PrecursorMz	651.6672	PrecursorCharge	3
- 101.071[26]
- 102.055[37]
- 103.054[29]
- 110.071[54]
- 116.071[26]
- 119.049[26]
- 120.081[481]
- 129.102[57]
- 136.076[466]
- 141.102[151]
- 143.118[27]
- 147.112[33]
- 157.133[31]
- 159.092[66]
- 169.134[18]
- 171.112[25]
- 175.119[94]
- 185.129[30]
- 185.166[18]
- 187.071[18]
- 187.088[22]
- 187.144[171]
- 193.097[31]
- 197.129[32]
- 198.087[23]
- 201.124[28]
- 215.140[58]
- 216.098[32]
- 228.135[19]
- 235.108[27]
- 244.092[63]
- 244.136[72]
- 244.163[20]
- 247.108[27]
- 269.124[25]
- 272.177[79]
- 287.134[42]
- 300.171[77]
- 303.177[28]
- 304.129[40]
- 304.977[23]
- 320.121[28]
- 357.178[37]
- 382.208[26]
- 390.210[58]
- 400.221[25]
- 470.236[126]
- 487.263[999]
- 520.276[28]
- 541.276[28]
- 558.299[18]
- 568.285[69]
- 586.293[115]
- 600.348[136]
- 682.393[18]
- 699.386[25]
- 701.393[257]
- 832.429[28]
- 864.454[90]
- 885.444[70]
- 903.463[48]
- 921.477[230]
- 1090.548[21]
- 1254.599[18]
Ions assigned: 175.12 [y1] | 303.18 [y2] | 390.21 [y3] | 487.26 [y4] | 244.14 [y4^2+] | 600.35 [y5] | 701.39 [y6] | 864.45 [y7] | 921.48 [y8] | 1254.60 [y11] | 300.17 [b2] | 586.29 [b6] | 699.39 [b7] | 885.44 [b9] | 470.24 [y4-NH3] | 903.46 [y8-H2O] | 568.29 [b6-H2O] | 272.18 [a2] | 558.30 [a6] | 157.13 [internal AL-CO] | 185.13 [internal AL] | 187.07 [internal AD] | 187.14 [internal TI-CO] | 197.13 [internal TI-H2O] | 198.09 [internal SQ-H2O] | 215.14 [internal TI] | 216.10 [internal SQ] | 287.13 [internal GGTA] | 320.12 [internal DFG] | 101.07 [Q immonium] | 120.08 [F immonium] | 136.08 [Y immonium] | 159.09 [W immonium]
Assignment: IWGGTALADFGYTIPSQR
Probability: 99%
Modified residues: none | Chemical formula: C90H133N23O26 | Monoisotopic mass: 1951.9792 Da | Backbone bonds with an ion: 12 of 17 | Observed mass: 1951.980 Da | Stretches of unproven order: I1-W2, G3-A6, A8-D9

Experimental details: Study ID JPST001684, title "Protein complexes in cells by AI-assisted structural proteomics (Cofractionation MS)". The analysed material came from Bacillus subtilis subsp. subtilis str. 168. Sample conditions: strain: 168. Proteins were digested with trypsin. Mass spectrometer: Q Exactive.